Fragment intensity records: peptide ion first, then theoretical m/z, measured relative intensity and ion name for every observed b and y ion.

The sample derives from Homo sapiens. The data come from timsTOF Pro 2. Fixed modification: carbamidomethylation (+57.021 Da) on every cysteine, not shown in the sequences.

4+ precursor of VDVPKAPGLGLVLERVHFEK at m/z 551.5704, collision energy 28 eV
276.16; 36 y2
314.17; 33 b3
411.22; 21 b4
423.22; 26 y3
439.26; 55 b9^2
529.29; 51 y8^2
578.83; 40 y9^2
610.36; 19 b6
635.37; 27 y10^2
659.35; 17 y5
663.88; 63 y11^2
720.42; 23 y12^2
748.93; 41 y13^2
764.43; 21 b8
797.46; 100 y14^2
815.45; 40 y6
822.50; 38 b16^2
832.98; 61 y15^2
877.51; 35 b9
891.03; 44 b17^2
897.03; 22 y16^2
934.54; 14 b10
944.49; 17 y7
945.55; 32 y17^2
1047.62; 18 b11
1057.58; 31 y8
1156.65; 31 y9

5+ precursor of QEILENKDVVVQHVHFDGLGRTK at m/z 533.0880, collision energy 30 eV
461.28; 100 y4
485.75; 52 b8^2
515.78; 78 y9^2
535.28; 71 b9^2
565.31; 37 y10^2
574.37; 15 y5
631.39; 14 y6
698.38; 66 b12^2
746.42; 33 y7
747.40; 67 y13^2
796.94; 52 y14^2
846.47; 49 y15^2
893.48; 24 y8
970.48; 49 b8
1030.54; 30 y9
1129.61; 13 y10

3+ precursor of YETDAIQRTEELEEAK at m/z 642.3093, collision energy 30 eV
293.11; 33 b2
347.19; 8 y3
394.16; 9 b3
489.24; 15 b8^2
509.19; 9 b4
539.76; 12 b9^2
552.78; 16 y9^2
580.22; 11 b5
589.32; 14 y5
604.28; 11 b10^2
616.81; 16 y10^2
668.80; 10 b11^2
673.35; 45 y11^2
693.31; 13 b6
708.87; 18 y12^2
718.36; 12 y6
725.35; 7 b12^2
766.38; 23 y13^2
816.91; 100 y14^2
847.40; 7 y7
854.39; 14 b14^2
881.43; 23 y15^2
948.45; 14 y8
1336.60; 1 b11

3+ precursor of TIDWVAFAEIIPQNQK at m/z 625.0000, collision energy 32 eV
275.17; 24 y2
307.67; 46 y5^2
330.17; 37 b3
364.21; 41 y6^2
389.21; 21 y3
485.27; 18 y8^2
516.25; 18 b4
517.27; 26 y4
614.33; 100 y5
615.31; 32 b5
686.35; 16 b6
727.41; 18 y6
833.42; 25 b7
840.49; 21 y7
886.47; 3 y15^2
904.46; 17 b8
969.54; 19 y8
1033.50; 14 b9
1040.57; 17 y9
1146.58; 35 b10
1187.64; 16 y10
1259.67; 9 b11

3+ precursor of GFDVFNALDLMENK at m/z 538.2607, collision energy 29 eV
261.16; 52 y2
317.67; 45 y5^2
390.20; 59 y3
521.24; 47 y4
634.32; 25 y5
680.30; 26 b6
749.35; 100 y6
751.34; 62 b7
862.43; 37 y7
933.47; 38 y8
1047.51; 32 y9

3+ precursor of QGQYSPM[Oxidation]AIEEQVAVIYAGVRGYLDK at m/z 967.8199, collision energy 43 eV
314.15; 66 b3
454.25; 37 y8^2
477.21; 19 b4
538.29; 31 y4
564.24; 100 b5
571.30; 59 y10^2
627.85; 59 y11^2
712.90; 36 y13^2
751.41; 20 y6
762.43; 44 y14^2
808.33; 39 b7
826.46; 51 y15^2
850.48; 47 y7
879.37; 24 b8
907.50; 31 y8
955.50; 41 y17^2
978.54; 41 y9
992.45; 21 b9
1012.05; 32 y18^2
1047.57; 36 y19^2
1121.08; 29 y20^2
1121.49; 32 b10
1141.60; 12 y10
1169.61; 51 y21^2
1213.13; 53 y22^2
1254.68; 20 y11
1294.66; 44 y23^2
1353.75; 29 y12
1358.69; 24 y24^2
1387.20; 32 y25^2
1548.70; 40 b14

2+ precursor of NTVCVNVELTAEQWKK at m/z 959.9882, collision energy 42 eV
461.29; 80 y3
574.27; 100 b5
589.35; 81 y4
688.31; 46 b6
718.39; 92 y5
789.43; 54 y6
890.47; 71 y7
1130.55; 63 b10
1132.60; 82 y9
1231.67; 53 y10
1345.71; 87 y11

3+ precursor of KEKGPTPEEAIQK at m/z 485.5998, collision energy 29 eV
386.24; 100 b3
407.72; 84 y7^2
535.28; 58 y10^2
540.31; 63 b5
588.34; 53 y5
590.81; 65 b11^2
641.36; 53 b6
717.38; 14 y6
814.43; 91 y7
867.46; 17 b8
1067.54; 26 b10
1180.62; 29 b11

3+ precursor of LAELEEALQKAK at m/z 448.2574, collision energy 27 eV
346.24; 52 y3
474.30; 63 y4
515.30; 63 y9^2
579.82; 60 y10^2
587.39; 40 y5
615.34; 100 y11^2
658.42; 87 y6
756.38; 36 b7
787.47; 69 y7
916.51; 34 y8
1029.59; 51 y9

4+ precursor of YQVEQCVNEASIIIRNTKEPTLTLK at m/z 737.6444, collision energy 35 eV
260.20; 11 y2
292.13; 60 b2
391.20; 59 b3
520.24; 15 b4
572.83; 100 y10^2
648.30; 54 b5
650.88; 81 y11^2
672.43; 33 y6
707.42; 52 y12^2
763.97; 72 y13^2
801.47; 29 y7
808.33; 42 b6
820.51; 53 y14^2
864.02; 88 y15^2
899.54; 53 y16^2
902.46; 41 b15^2
907.40; 15 b7
964.06; 54 y17^2
1021.09; 56 y18^2
1070.62; 33 y19^2
1138.57; 47 b19^2

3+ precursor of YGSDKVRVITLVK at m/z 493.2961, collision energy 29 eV
460.31; 47 y4
509.79; 68 b9^2
528.37; 100 y9^2
551.25; 47 b5
560.31; 51 b10^2
585.88; 58 y10^2
616.85; 73 b11^2
629.40; 59 y11^2
657.91; 88 y12^2
666.39; 46 b12^2
828.57; 55 y7
905.48; 45 b8
1018.57; 12 b9